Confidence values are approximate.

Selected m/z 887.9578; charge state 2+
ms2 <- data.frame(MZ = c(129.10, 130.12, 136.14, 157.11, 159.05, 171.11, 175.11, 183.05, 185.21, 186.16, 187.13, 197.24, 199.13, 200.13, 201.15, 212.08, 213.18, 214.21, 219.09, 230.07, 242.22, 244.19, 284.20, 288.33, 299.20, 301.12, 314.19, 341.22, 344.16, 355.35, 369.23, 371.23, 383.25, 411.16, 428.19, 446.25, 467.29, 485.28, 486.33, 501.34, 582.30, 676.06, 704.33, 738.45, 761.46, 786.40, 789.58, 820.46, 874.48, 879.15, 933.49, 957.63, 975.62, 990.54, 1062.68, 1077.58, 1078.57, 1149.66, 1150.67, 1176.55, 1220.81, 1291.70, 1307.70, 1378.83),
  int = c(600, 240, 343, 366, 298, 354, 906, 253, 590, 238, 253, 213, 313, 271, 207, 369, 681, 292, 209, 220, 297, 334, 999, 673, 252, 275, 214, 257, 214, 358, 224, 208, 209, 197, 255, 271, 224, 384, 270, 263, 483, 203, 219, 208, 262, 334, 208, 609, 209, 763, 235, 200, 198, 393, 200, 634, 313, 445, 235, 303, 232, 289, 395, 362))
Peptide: QLGGQDVSGIGFGLGVDR (high)
PTMs: none
Chemical formula: C76H123N23O26
Calculated monoisotopic mass: 1773.9010 Da
Protein match: Histidine--tRNA ligase (hisS, A0QWK7)
Organism: Mycolicibacterium smegmatis
Neutral mass: 1773.901 Da
Labelled peaks: {"157.11": "y1-18", "175.11": "y1", "242.22": "b2", "299.20": "b3", "371.23": "y3-18", "428.19": "y4-18", "446.25": "y4", "467.29": "b5-17 or y9^2", "582.30": "b6-17", "820.46": "y8", "879.15": "prec-18^2", "933.49": "y9", "990.54": "y10", "1077.58": "y11", "1078.57": "y11 isotope", "1176.55": "y12", "1291.70": "y13"}

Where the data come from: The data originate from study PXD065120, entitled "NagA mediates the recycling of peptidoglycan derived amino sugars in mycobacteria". The specimen is from Mycolicibacterium smegmatis. Conditions of this sample: material: whole cells; medium: Middlebrook 7H9; time: mid-exponential phase (OD600 0.8); genotype: wild type. Peptides were generated by digestion with trypsin. Spectrometer: Orbitrap Fusion. Expect fragment mass errors of up to 0.5 m/z.